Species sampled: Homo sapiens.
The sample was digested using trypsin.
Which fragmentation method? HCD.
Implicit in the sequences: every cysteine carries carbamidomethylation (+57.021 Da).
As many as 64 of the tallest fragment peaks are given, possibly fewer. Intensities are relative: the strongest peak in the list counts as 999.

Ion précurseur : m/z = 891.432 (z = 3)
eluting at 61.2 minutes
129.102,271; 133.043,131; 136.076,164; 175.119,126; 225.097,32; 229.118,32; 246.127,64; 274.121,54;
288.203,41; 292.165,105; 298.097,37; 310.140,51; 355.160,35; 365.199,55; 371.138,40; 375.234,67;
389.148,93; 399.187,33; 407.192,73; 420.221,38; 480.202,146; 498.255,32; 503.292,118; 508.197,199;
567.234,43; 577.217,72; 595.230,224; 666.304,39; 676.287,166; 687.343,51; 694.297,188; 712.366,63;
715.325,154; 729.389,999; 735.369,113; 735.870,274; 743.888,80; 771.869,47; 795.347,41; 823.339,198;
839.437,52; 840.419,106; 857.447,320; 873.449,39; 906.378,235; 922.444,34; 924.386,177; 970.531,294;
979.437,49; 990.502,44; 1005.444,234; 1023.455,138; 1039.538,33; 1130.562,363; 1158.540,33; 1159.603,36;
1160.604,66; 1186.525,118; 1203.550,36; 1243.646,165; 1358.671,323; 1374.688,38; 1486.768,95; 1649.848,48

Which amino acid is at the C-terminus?
The residue is arginine (R).

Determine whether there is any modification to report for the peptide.
Yes, this peptide has cyclisation to pyroglutamate on the N-terminus.

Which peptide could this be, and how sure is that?
(pyro)-QVCHSVETVYKDLCLQPEQSLR
How sure: 99%

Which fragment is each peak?
729.389 -> y6, 1130.562 -> y9, 1358.671 -> y11, 857.447 -> y7, 970.531 -> y8, 906.378 -> b8-H2O, 1005.444 -> b9-H2O, 595.230 -> b5, 508.197 -> b4, 823.339 -> b7, 694.297 -> b6, 924.386 -> b8, 676.287 -> b6-H2O, 1243.646 -> y10, 136.076 -> imm Y, 715.325 -> b12++, 480.202 -> a4, 1023.455 -> b9, 133.043 -> imm C(cam), 175.119 -> y1, 503.292 -> y4, 1186.525 -> b10, 735.369 -> y12-NH3++, 840.419 -> y7-NH3, 292.165 -> int. YK, 1486.768 -> y12, 389.148 -> int. DLC, 743.888 -> y12++, 407.192 -> int. YKD, 577.217 -> b5-H2O, 375.234 -> y3, 246.127 -> int. LC-CO, 712.366 -> y6-NH3, 365.199 -> y6++, 274.121 -> int. LC, 839.437 -> y7-H2O, 771.869 -> b13++, 567.234 -> a5, 795.347 -> a7, 288.203 -> y2, 371.138 -> b3, 666.304 -> a6, 420.221 -> y7-H2O++, 298.097 -> int. CH, 355.160 -> int. QPE, 1039.538 -> y17++, 229.118 -> int. VE, 225.097 -> int. HS

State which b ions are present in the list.
b3, b4, b5, b6, b7, b8, b9, b10, b12 and b13.

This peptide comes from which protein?
Synaptonemal complex central element protein 2 (SYCE2, Q6PIF2), residues 148 to 169.

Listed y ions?
y1, y2, y3, y4, y6, y7, y8, y9, y10, y11, y12 and y17.